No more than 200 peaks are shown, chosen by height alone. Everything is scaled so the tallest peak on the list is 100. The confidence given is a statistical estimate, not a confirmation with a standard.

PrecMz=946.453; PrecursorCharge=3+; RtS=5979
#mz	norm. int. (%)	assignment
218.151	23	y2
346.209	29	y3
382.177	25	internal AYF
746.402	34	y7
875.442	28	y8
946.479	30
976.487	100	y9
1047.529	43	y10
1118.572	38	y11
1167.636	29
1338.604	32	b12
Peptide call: VASQEFYDAQQAYFAAATEADTLQAK
Confidence in the match: 0.90
Modified residues: none; Matched intensity: 86%; Cleavages seen: 8 of 25; Measured neutral mass: 2836.337 Da; Residues the ladder does not order: V1-A12, Y13-A15, A20-L23, A25-K26

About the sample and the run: Organism: Microbacterium sp. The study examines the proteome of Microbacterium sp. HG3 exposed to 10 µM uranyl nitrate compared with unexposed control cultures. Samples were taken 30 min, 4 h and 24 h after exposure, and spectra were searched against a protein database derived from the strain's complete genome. Recorded for this sample: strain: HG3. The enzyme used for digestion was trypsin. Mass spectrometer: Q Exactive HF.